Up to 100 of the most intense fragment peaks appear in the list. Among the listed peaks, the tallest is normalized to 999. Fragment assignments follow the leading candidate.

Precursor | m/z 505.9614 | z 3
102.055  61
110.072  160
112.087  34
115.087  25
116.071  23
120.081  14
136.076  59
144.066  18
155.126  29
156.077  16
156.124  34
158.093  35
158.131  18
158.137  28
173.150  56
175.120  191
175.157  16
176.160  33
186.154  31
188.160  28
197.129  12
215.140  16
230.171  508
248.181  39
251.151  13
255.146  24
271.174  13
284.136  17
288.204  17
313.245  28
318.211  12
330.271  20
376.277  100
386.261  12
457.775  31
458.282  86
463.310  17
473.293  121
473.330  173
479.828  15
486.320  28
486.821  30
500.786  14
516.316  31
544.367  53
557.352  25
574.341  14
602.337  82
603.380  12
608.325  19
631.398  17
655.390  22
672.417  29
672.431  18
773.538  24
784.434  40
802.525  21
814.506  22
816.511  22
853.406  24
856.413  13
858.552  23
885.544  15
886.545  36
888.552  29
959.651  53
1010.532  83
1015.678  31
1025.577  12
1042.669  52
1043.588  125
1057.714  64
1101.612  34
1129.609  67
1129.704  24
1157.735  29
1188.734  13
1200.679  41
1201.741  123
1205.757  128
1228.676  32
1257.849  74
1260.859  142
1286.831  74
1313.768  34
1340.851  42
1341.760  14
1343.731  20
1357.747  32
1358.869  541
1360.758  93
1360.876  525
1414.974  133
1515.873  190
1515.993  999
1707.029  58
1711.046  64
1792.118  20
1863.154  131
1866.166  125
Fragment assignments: 175.12 y_1+; 288.20 y_2+; 516.32 y_4+; 672.42 y_5+; 457.78 y_7++; 1043.59 y_8+; 473.29 b_2+; 602.34 b_3+; 500.79 b_6++; 1129.61 b_7+; 1228.68 b_8+; 1341.76 b_9+; 158.09 y_1-NH3+; 271.17 y_2-NH3+; 655.39 y_5-NH3+; 784.43 y_6-NH3+; 1025.58 y_8-H2O+; 330.27 a_1+; 574.34 a_3+; 1101.61 a_7+; 1200.68 a_8+; 1313.77 a_9+; 1515.87 precursor+; 102.06 E immonium; 112.09 R-NH3 immonium; 230.17 cleaved tag
Putative IDs: {"K[TMT6plex]DEIEREVLR": "fairly confident"}
Mods: a TMT 6/10/11-plex tag on K1; Formula: C62[13C]4H115N18[15N]O21; Theoretical neutral mass: 1514.8619 Da; Error: +0.3 ppm; Residues whose order the peaks leave open: K1-D2, I4-E5

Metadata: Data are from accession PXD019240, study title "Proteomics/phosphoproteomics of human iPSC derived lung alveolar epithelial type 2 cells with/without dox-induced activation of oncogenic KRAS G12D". The sample was taken from Homo sapiens. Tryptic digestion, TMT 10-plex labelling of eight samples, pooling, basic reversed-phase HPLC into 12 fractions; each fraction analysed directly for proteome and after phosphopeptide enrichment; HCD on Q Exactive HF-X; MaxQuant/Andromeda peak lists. Conditions of this sample: strain: iPSC line with NKX2-1 GFP and SFTPC tdTomato reporters; material: iPSC-derived alveolar epithelial type 2 cells; genotype: doxycycline-inducible KRAS G12D in AAVS1; extract: whole proteome; tmt mix: doxycycline vs vehicle. The protein sample was treated with trypsin for digestion. The mass spectrometer used for acquisition was Q Exactive HF-X. The peak lists were processed by MaxQuant, which moves fragments of known charge to their 1+ m/z.